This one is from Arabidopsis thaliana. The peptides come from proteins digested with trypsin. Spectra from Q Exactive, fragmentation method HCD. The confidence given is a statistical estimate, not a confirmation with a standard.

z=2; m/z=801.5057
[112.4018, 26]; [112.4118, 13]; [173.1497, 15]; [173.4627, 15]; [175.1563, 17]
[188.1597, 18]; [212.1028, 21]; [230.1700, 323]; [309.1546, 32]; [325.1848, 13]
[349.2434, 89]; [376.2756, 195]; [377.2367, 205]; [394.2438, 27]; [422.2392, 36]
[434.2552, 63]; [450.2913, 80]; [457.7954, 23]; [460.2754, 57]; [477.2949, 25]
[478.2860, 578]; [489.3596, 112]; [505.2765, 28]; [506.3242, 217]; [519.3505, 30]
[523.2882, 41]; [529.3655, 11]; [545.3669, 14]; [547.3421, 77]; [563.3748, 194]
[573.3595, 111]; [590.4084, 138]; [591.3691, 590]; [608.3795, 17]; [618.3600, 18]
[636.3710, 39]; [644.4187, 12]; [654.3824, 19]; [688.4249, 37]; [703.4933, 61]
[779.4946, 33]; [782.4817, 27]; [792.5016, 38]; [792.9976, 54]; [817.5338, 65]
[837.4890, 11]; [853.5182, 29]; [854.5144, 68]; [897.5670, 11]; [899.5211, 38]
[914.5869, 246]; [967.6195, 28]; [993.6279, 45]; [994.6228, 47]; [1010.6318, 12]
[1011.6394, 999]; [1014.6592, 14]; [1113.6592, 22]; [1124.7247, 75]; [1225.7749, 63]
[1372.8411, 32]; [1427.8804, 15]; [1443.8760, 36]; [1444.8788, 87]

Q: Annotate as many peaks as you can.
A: 376.28 -> y1 +K[TMT6plex], 489.36 -> y2 +L, 590.41 -> y3 +T, 703.49 -> y4 +L, 817.53 -> y5 +N, 914.59 -> y6 +P, 457.80 -> y6++, 1011.64 -> y7 +P, 506.32 -> y7++, 1124.72 -> y8 +L, 1225.77 -> y9 +T, 377.24 -> b1 +[TMT6plex]-F, 478.29 -> b2 +T, 591.37 -> b3 +L, 688.42 -> b4 +P, 899.52 -> b6 +PN, 1113.66 -> b8 +LT, 897.57 -> y6-NH3, 993.63 -> y7-H2O, 994.62 -> y7-NH3, 460.28 -> b2-H2O, 573.36 -> b3-H2O, 349.24 -> a1, 450.29 -> a2, 563.37 -> a3, 792.50 -> prec-H2O++, 793.00 -> prec-NH3++, 212.10 -> internal PN, 309.15 -> internal PPN, 325.18 -> internal PNL, 422.24 -> internal LPPN, 523.29 -> internal PPNLT, 636.37 -> internal PPNLTL, 230.17 -> tag ion

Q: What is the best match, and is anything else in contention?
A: [TMT6plex]-FTLPPNLTLK[TMT6plex]
Chance of being right: 99%
Also possible: none

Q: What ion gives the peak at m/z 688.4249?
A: At m/z 688.4249: b4, corresponding to the first 4 residues (FTLP), charge 1+.

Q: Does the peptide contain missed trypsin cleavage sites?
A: Missed sites: 0.

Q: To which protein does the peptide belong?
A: Glycolate oxidase 1 (GLO1, Q9LRR9), residues 172 to 181 (not unique: other genes encoding it, 7).

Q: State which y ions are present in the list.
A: y1, y2, y3, y4, y5, y6, y7, y8 and y9.